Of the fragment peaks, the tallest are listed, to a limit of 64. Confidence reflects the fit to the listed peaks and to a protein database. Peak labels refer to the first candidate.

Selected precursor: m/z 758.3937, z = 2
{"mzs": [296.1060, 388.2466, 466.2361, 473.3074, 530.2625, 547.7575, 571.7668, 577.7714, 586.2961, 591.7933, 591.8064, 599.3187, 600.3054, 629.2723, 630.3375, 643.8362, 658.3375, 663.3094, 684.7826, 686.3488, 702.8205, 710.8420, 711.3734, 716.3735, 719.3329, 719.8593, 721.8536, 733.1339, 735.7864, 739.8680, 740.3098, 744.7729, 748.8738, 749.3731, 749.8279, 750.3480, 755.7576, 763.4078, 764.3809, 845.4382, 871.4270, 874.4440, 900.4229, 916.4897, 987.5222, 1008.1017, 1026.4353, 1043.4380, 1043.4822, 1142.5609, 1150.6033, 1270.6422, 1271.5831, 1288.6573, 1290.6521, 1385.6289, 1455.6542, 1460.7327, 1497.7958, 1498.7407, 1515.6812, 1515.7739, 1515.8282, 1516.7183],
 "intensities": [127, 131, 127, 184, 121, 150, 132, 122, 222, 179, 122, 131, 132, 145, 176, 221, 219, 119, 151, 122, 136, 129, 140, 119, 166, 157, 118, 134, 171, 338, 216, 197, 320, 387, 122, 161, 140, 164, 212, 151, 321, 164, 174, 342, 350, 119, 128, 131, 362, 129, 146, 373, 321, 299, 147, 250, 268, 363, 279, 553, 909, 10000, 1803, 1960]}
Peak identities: 473.31 y(4); 586.30 b(5); 871.43 b(8) +VAD; 1043.48 b(10) +GD; 1142.56 b(11) +V; 571.77 b(11)++; 1026.44 b(10)-NH3; 749.37 prec-H2O++; 1515.77 prec
Putative IDs:
#1 RSLDNVADGDVQVK, probability 90%
Molecular formula: C62H106N20O24; Monoisotopic mass: 1514.7689 Da; Precursor error: +2.6 ppm; Explained intensity: 45%; Precursor neutral mass: 1514.773 Da; Order not fixed by the main ion series: R1-N5, V6-D8, G9-D10, Q12-K14

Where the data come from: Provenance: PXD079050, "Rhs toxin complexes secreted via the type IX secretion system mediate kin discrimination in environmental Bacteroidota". The sample originates from Chryseobacterium nematophagum. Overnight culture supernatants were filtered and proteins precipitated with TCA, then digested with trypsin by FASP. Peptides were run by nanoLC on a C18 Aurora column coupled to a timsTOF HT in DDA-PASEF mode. Sample conditions: material: culture supernatant (secreted proteins); genotype: wild type; time: overnight culture; extract: TCA precipitation. Protease used: trypsin. Acquired on timsTOF HT.